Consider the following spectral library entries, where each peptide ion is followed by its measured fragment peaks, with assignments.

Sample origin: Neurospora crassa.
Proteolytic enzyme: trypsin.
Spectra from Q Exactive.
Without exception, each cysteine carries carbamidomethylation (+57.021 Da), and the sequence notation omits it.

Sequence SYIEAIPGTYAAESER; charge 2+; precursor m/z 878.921
1080.497; 100 = y10 | 110.072; 24 |
585.362; 22 | 338.182; 21 |
251.103; 21 = b2 | 326.172; 21 |
129.103; 16 | 175.119; 15 = y1 |
314.171; 15 = int. IEA | 136.076; 15 = imm(Y) |
243.134; 13 = int. IE | 223.108; 12 = a2 |
320.172; 12 | 596.390; 12 |
433.173; 10 | 204.135; 10 |
315.168; 9 | 564.265; 9 = b5 |
270.182; 8 | 469.240; 8 |
260.197; 8 | 147.113; 7 |
364.187; 7 = b3 | 213.087; 7 |
475.224; 7 = b4-H2O | 373.284; 7 |
216.098; 7 | 346.178; 7 = b3-H2O |
391.196; 6 = y3 | 546.256; 6 = b5-H2O |
1193.557; 6 | 439.256; 5 |
860.480; 5 | 983.434; 5 = y9 |
209.140; 5 | 1063.465; 5 = y10-NH3 |
302.161; 5 | 536.270; 5 = a5 |
451.182; 5 | 437.253; 5 |
487.252; 5 | 201.087; 5 = int. EA |
1264.610; 5 = y12 | 237.135; 4 |
861.464; 4 | 267.116; 4 |
311.172; 4 | 383.194; 4 |
493.230; 4 = b4 | 279.135; 4 |
1062.469; 4 = y10-H2O | 300.157; 4 |
157.098; 4 | 159.093; 4 |
356.159; 4 | 592.277; 4 |
324.167; 4 | 333.178; 4 |
559.345; 4 | 299.136; 4 |
662.313; 4 = y6 | 249.160; 2 |
451.237; 2 | 295.110; 2
Match confidence: 99%

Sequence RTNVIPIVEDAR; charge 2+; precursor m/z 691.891
246.156; 100 = y2 | 1137.630; 43 = b10 |
175.119; 40 = y1 | 129.103; 31 |
110.072; 22 | 120.081; 21 |
209.140; 19 | 683.381; 17 = prec-NH3++ |
799.432; 15 = y7 | 147.113; 14 |
237.135; 11 | 136.076; 11 |
584.352; 11 = b5 | 158.093; 10 = y1-NH3 |
544.274; 10 | 1120.597; 9 = b10-NH3 |
130.086; 9 | 847.472; 9 |
112.087; 8 = imm(R-NH3) | 183.150; 8 = int. IP-CO |
199.181; 8 | 157.108; 8 = y1-H2O |
443.265; 8 | 800.419; 8 |
375.206; 7 | 285.157; 7 |
361.183; 7 = y3 | 1022.604; 7 = b9 |
1065.631; 7 | 226.119; 7 |
426.246; 7 | 186.124; 7 |
211.145; 6 = int. IP | 116.071; 6 |
794.483; 6 = b7 | 833.408; 6 |
172.072; 6 | 548.285; 6 |
227.175; 5 | 115.087; 5 |
1226.655; 5 | 228.135; 5 |
912.506; 5 = y8 | 143.118; 5 |
454.242; 5 = b4-NH3 | 539.329; 5 |
159.092; 5 | 164.118; 5 |
556.355; 5 = a5 | 567.323; 5 = b5-NH3 |
260.196; 4 | 721.359; 4 |
959.424; 4 | 169.133; 4 |
252.110; 4 | 664.486; 4 |
240.134; 4 | 102.055; 4 = imm(E) |
187.072; 4 = int. DA | 229.132; 4 = y2-NH3 |
341.145; 4 | 419.242; 4 |
464.265; 4 | 104.053; 3
Match confidence: 99%

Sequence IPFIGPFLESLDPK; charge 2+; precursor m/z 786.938
244.166; 100 = y2 | 245.129; 80 = int. PF |
217.134; 61 = int. PF-CO | 120.081; 59 = imm(F) |
358.213; 46 = b3 | 211.145; 41 = b2 |
129.103; 32 = y1-H2O | 183.150; 31 = a2 |
184.074; 29 | 147.113; 24 = y1 |
1102.581; 24 = y10 | 415.235; 21 = int. PFIG |
226.155; 20 = y2-H2O | 302.151; 18 = int. GPF |
159.092; 17 | 802.400; 16 |
136.076; 16 | 387.240; 14 |
233.165; 12 = int. FI-CO | 859.419; 12 |
110.072; 11 | 1045.555; 11 = y9 |
1215.673; 10 = y11 | 130.087; 9 = y1-NH3 |
544.276; 9 | 443.305; 9 = a4 |
559.311; 8 = y5 | 175.119; 8 |
245.166; 8 | 487.257; 8 = int. PFLE |
201.123; 7 = int. SL | 155.082; 7 = int. GP |
688.355; 7 = y6 | 471.298; 6 = b4 |
1216.653; 6 | 972.504; 6 |
841.409; 6 | 173.129; 6 = int. SL-CO |
101.072; 6 | 528.317; 5 = b5 |
243.134; 5 = int. LE | 199.181; 5 |
744.408; 5 | 801.430; 5 = y7 |
1217.615; 5 | 330.219; 4 = a3 |
116.071; 4 | 340.201; 4 = b3-H2O |
467.229; 4 | 127.087; 4 = int. GP-CO |
261.159; 4 = int. FI | 101.108; 4 = imm(K) |
169.097; 4 | 213.087; 4 = int. DP |
115.087; 4 | 185.129; 4 |
772.432; 4 = b7 | 558.276; 4 |
516.281; 4 | 613.297; 4 |
1104.567; 4 | 274.155; 4 |
104.108; 4 | 973.490; 4
Match confidence: 99%

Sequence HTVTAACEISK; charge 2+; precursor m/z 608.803
581.355; 100 | 110.072; 94 = imm(H) |
129.103; 67 = y1-H2O | 212.103; 32 |
398.253; 28 | 239.115; 28 = b2 |
234.145; 25 = y2 | 147.113; 19 = y1 |
397.209; 17 | 171.077; 16 |
592.323; 16 | 130.087; 16 = y1-NH3 |
136.076; 15 | 175.120; 14 |
564.327; 14 | 852.368; 12 = b8-H2O |
242.151; 11 | 714.389; 11 |
879.431; 11 = y8 | 528.329; 11 |
195.088; 11 | 351.178; 10 |
375.167; 6 | 563.295; 6 = b6-H2O |
978.497; 6 = y9 | 242.114; 6 |
891.472; 6 | 599.798; 6 = prec-H2O++ |
211.120; 6 = a2 | 302.162; 6 |
167.082; 5 | 207.113; 5 |
152.071; 5 | 347.231; 5 = y3 |
495.307; 5 | 381.225; 5 |
268.141; 5 | 166.098; 5 |
804.433; 5 | 216.135; 4 = y2-H2O |
120.081; 4 | 161.093; 4 |
511.251; 4 | 226.120; 4 |
924.412; 4 | 805.451; 4 |
115.087; 4 | 538.347; 4 |
632.275; 4 | 962.513; 4 |
102.055; 3 = imm(E) | 722.373; 3 |
276.148; 3 | 996.397; 3 |
185.093; 3 | 213.067; 3 |
1099.607; 3 | 1223.569; 3 |
129.066; 3 | 189.088; 3 |
492.263; 3 = b5-H2O | 1080.548; 3 |
870.388; 3 = b8 | 119.598; 3
Match confidence: 99%